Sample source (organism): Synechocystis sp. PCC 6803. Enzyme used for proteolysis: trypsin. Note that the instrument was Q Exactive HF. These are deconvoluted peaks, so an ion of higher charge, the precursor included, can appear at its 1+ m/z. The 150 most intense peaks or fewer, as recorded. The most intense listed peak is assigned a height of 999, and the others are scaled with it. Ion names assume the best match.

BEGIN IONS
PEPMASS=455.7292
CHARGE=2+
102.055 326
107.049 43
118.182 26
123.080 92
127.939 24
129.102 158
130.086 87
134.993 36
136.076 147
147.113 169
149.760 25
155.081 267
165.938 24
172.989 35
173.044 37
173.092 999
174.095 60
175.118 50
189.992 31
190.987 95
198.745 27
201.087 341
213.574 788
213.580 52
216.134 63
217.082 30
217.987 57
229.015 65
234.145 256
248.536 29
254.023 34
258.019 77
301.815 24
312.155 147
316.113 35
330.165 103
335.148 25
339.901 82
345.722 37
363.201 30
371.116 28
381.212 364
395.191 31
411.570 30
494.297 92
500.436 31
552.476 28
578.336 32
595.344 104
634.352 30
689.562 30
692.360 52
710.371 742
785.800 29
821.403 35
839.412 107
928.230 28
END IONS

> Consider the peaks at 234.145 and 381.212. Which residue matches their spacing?
It works out to 147.067, which fits phenylalanine (F) (residue mass 147.068).

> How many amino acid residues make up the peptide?
Length: 8 residues.

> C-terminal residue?
Lysine, i.e. K.

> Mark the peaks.
147.113 -> y1 +K; 234.145 -> y2 +S; 381.212 -> y3 +F; 494.297 -> y4 +I; 595.344 -> y5 +T; 710.371 -> y6 +D; 839.412 -> y7 +E; 201.087 -> b2 +AE; 316.113 -> b3 +D; 129.102 -> y1-H2O; 130.086 -> y1-NH3; 216.134 -> y2-H2O; 363.201 -> y3-H2O; 692.360 -> y6-H2O; 821.403 -> y7-H2O; 173.092 -> a2; 217.082 -> int. DT; 312.155 -> int. DTI-H2O; 330.165 -> int. DTI; 102.055 -> E immonium; 174.095 -> a2 13C

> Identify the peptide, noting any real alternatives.
1. AEDTIFSK	very high

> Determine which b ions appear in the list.
b2 and b3.

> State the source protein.
Uncharacterized HIT-like protein slr1234 (slr1234, P73481), residues 2 to 9.

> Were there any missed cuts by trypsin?
No, none.

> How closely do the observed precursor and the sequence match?
Calculated m/z: 455.7295; error: -0.6 ppm.